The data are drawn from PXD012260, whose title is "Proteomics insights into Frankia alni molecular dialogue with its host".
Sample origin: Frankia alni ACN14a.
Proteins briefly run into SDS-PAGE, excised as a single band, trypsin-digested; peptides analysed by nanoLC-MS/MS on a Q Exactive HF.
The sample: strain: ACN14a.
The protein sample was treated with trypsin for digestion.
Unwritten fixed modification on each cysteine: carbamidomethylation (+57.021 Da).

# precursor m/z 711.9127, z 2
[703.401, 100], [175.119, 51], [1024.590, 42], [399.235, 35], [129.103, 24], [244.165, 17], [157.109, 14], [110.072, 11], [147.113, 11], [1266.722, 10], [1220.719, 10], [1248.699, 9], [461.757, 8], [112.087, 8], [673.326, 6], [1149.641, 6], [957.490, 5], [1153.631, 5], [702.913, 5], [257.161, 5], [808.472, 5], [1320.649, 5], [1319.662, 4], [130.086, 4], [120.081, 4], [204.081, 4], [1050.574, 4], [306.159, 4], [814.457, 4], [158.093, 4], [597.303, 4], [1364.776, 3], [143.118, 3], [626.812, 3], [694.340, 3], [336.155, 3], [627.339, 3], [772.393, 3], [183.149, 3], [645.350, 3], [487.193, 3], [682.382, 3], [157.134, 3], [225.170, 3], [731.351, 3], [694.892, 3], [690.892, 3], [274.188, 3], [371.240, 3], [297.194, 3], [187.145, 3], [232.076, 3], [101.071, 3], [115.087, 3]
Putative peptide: RIEPLAQGGAGVVR
Estimated confidence: near certain
PTMs: none
Elemental formula: C61H107N21O18
Bond coverage: 9 of 13
Protein: Acetyltransferase (FRAAL4289, Q0RHU2)
Protein's organism: Frankia alni
Precursor neutral mass: 1421.811 Da
Residues the ladder does not order: P4-L5, A6-Q7, A10-G11
Peak annotations:
101.07  imm(Q)
112.09  imm(R-NH3)
157.11  y1-H2O+
158.09  y1-NH3+
175.12  y1+
257.16  y2-NH3+
274.19  y2+
371.24  a3+
399.24  b3+
461.76  b9++
702.91  parent-H2O++
703.40  parent-NH3++
808.47  b7+
814.46  y9+
1024.59  y11+
1050.57  b11+
1149.64  b12+
1153.63  y12+
1220.72  a13+
1248.70  b13+
1266.72  y13+